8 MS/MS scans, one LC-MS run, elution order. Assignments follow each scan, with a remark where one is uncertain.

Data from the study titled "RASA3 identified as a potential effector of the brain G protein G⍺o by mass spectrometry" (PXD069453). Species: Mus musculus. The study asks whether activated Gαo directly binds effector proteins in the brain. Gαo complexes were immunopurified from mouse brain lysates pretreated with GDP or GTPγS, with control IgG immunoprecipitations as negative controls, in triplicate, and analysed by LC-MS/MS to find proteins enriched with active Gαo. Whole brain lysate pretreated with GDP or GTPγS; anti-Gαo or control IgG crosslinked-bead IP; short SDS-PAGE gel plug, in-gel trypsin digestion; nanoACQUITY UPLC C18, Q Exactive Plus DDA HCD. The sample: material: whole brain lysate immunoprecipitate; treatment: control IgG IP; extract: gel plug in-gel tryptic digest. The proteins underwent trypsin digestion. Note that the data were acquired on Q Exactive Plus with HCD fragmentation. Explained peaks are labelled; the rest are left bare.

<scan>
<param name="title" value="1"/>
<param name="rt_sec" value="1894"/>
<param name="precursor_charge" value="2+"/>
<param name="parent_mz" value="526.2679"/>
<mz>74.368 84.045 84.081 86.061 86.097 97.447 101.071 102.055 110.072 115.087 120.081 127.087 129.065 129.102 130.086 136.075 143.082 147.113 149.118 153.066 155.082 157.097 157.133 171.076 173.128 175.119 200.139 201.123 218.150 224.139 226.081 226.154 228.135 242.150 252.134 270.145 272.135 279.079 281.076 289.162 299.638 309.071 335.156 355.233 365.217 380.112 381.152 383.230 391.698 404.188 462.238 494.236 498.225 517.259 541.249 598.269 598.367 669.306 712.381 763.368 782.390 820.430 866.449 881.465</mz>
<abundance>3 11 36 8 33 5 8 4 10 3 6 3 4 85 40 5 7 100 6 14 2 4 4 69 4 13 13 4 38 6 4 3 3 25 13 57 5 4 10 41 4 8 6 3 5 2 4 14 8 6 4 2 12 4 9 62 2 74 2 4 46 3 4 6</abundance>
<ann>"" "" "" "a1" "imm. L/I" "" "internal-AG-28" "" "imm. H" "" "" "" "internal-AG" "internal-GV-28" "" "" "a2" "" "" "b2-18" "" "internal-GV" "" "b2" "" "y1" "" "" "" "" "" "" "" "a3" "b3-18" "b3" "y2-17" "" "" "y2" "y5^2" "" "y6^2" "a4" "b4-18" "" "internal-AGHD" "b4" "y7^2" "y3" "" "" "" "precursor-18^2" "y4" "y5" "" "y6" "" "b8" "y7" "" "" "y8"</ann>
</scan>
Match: [Acetyl]-AGVLAGHDNR [low, 55%]; or something unlisted [low, 45%]
Precursor neutral mass: 1050.521 Da

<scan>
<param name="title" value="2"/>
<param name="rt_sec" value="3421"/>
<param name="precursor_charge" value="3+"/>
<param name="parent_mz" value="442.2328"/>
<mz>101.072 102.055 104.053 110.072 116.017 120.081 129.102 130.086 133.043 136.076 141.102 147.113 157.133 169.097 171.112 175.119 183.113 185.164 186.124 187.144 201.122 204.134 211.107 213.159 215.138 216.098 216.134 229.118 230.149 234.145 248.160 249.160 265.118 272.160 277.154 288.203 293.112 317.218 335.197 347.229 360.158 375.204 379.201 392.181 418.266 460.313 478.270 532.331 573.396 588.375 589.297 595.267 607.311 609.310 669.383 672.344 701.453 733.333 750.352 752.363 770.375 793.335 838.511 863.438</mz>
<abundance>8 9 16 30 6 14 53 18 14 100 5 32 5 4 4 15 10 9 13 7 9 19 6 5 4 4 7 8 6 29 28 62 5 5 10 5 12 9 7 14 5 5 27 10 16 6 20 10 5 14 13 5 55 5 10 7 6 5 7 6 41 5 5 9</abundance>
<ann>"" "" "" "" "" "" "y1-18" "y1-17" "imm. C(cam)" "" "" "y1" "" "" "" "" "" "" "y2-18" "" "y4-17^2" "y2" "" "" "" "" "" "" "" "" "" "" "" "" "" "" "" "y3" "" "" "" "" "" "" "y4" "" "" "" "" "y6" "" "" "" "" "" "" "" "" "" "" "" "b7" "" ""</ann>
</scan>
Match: KLC[Carbamidomethyl]SSC[Carbamidomethyl]GLTLGK isolated at M+1 [high, 90%]
Organism: Mus musculus
Precursor neutral mass: 1323.677 Da (M+1 peak)

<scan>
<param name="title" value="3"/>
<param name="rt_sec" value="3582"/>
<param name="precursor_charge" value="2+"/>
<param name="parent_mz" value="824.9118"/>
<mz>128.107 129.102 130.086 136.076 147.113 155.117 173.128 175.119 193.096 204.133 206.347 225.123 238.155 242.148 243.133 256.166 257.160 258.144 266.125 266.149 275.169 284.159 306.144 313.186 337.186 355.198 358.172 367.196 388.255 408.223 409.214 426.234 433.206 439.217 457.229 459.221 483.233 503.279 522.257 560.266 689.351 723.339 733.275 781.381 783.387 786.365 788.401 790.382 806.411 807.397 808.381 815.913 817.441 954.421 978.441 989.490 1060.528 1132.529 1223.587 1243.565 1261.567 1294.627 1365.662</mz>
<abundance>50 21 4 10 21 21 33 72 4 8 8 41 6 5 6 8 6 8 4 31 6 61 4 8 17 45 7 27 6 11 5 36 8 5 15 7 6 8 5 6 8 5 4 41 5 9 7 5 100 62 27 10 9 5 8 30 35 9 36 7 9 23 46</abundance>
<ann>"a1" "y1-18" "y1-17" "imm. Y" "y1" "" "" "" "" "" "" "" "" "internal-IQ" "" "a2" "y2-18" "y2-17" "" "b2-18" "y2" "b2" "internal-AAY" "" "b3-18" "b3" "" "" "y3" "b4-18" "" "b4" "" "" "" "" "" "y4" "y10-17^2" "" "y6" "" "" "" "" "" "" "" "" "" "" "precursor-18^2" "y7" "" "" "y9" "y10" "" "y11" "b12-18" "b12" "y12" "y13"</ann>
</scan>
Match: [Acetyl]-LQAAYAGDKADDIQK [moderate, 80%]; or something unlisted [very low, 20%]
Precursor neutral mass: 1647.809 Da

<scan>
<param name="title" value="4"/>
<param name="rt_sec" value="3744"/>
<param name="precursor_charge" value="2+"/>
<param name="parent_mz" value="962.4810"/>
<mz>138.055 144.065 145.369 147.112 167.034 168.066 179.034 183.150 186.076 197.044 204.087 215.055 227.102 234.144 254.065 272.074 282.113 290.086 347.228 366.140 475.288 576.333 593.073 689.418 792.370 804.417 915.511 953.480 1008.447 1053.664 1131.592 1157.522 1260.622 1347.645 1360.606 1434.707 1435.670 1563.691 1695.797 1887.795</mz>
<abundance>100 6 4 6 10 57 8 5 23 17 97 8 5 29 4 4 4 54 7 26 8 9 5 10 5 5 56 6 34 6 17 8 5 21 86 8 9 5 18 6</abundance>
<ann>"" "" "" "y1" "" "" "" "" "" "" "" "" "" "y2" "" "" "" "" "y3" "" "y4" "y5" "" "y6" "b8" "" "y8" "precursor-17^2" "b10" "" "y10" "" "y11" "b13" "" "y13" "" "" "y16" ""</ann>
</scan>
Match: KVSSSSSESEPELTQLSK isolated at M+1 [very high, 99%]
Organism: Mus musculus
Precursor neutral mass: 1922.947 Da (M+1 peak)

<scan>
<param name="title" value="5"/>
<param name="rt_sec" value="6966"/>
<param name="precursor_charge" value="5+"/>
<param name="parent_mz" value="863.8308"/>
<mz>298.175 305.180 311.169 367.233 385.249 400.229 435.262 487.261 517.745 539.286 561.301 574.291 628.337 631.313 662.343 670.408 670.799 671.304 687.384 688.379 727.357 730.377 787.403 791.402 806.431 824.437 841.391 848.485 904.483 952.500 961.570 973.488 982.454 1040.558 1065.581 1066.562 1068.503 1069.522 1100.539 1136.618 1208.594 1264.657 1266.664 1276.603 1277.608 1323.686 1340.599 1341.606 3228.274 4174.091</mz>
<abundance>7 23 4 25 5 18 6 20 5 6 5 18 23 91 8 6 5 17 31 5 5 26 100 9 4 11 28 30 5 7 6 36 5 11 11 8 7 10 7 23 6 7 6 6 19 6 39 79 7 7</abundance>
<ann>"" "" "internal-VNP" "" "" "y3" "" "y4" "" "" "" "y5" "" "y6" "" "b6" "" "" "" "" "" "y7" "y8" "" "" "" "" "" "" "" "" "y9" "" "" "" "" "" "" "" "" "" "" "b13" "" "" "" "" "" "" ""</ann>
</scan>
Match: VKELTVNPAAAGDVHPIMHHPPSQIDDLETQWGVGSSPQR isolated at M+1 [low, 40%]; or VKELTVNPAAAGDVHPIMHHPPSQ[Deamidated]IDDLETQWGVGSSPQR [very low, 10%]; or VKELTVNPAAAGDVHPIMHHPPSQIDDLETQ[Deamidated]WGVGSSPQR [very low, 5%]; or something unlisted [low, 45%]
Precursor neutral mass: 4314.118 Da (M+1 peak)

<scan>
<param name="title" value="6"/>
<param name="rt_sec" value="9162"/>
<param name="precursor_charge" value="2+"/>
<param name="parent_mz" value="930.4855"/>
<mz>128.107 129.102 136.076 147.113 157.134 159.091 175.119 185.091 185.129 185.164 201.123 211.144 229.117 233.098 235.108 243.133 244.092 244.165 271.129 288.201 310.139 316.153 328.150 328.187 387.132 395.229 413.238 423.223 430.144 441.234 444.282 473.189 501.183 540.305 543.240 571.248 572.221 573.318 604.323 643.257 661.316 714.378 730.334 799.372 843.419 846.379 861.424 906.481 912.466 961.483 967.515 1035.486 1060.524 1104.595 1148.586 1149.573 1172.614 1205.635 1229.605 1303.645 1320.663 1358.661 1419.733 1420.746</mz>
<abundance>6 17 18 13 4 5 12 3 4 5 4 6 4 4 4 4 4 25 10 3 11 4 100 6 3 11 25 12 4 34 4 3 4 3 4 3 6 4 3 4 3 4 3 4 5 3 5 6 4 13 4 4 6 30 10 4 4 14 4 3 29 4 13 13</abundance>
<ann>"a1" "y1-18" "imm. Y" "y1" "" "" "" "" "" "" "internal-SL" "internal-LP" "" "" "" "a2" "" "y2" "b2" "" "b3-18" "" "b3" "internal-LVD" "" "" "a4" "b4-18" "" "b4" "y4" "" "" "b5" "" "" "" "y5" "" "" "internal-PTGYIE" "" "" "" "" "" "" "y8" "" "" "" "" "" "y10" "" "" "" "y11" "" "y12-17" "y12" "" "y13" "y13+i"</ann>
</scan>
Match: [Acetyl]-LDGLVDTPTGYIESLPK [moderate, 80%]; or something unlisted [very low, 20%]
Precursor neutral mass: 1858.956 Da

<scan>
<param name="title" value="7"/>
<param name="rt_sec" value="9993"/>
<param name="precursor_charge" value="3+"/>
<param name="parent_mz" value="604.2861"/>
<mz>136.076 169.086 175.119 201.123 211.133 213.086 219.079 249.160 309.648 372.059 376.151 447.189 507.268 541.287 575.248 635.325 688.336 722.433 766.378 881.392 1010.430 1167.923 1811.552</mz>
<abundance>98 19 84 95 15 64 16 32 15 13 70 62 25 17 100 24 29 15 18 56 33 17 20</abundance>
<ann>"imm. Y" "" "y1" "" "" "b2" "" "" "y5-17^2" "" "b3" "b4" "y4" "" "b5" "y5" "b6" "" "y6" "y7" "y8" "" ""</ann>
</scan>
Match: [Delta:H(2)C(2)]-ADYAQLLEDMQNAFR [high, 90%]
Organism: Mus musculus
Precursor neutral mass: 1809.836 Da

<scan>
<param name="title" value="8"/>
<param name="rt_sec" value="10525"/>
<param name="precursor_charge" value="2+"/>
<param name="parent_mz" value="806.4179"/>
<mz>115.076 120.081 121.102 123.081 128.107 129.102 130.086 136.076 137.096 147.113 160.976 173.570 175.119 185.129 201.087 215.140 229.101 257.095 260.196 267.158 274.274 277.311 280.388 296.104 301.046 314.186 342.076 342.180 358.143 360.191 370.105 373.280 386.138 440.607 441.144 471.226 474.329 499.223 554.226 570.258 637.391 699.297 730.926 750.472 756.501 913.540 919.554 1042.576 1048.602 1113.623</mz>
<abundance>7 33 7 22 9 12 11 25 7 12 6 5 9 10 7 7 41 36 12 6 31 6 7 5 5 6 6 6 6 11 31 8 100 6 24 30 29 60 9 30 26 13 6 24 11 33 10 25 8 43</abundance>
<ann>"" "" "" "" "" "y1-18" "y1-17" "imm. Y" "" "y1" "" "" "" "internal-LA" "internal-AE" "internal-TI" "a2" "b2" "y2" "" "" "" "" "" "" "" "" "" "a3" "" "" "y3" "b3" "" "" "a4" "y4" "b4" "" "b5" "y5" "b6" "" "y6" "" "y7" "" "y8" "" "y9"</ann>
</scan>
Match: C[Pyro-carbamidomethyl]LELAEYLYTIIK [moderate, 75%]; or something unlisted [very low, 25%]
Precursor neutral mass: 1610.821 Da